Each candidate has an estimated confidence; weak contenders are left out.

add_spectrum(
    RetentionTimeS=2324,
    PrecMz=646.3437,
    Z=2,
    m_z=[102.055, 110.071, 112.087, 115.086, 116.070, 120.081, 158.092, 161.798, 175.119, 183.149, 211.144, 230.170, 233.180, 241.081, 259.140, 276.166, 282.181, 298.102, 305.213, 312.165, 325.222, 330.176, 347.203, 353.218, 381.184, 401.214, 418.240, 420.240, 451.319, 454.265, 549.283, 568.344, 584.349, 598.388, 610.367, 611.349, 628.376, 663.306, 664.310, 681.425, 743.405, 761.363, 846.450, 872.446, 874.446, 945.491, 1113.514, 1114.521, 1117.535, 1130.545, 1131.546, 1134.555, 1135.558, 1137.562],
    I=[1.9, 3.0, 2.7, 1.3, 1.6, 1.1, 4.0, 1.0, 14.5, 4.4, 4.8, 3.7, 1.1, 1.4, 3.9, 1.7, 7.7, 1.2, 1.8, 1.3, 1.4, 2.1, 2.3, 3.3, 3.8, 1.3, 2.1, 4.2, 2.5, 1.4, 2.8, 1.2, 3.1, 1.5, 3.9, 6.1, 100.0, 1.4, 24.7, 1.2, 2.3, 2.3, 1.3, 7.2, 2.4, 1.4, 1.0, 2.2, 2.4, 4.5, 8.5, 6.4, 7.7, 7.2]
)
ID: [TMTpro]-DEDPLAATR
Probability: 99%
Modified residues: a TMTpro tag on the N-terminus | Chemical formula: C48[13C]7H91N13[15N]2O20 | Calculated monoisotopic mass: 1290.6740 Da | Error: -0.9 ppm | Explained intensity: 75% | Backbone bonds with an ion: 8 of 8 | Organism: Homo sapiens | Residues whose order the peaks leave open: none
Fragment annotation: 102.06: immonium E | 112.09: immonium R-17 | 158.09: y(1)-17 | 175.12: y(1) | 183.15: internal PL-28 | 211.14: internal PL | 259.14: y(2)-17 | 276.17: y(2) | 282.18: internal PLA | 305.21: tag ion | 330.18: y(3)-17 | 347.20: y(3) | 353.22: internal PLAA | 401.21: y(4)-17 | 418.24: y(4) | 420.24: b(1) | 454.27: internal PLAAT | 549.28: b(2) | 610.37: y(6)-18 | 611.35: y(6)-17 | 628.38: y(6) | 664.31: b(3) | 743.41: y(7) | 761.36: b(4) | 846.45: a(5) | 872.45: y(8) | 874.45: b(5) | 945.49: b(6)

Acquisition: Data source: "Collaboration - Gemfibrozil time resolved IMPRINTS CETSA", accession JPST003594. The sample is from Homo sapiens. Conditions of this sample: strain: PC3; fraction: 18. Protein digestion was performed with trypsin. Recorded with HCD fragmentation (instrument: Q Exactive).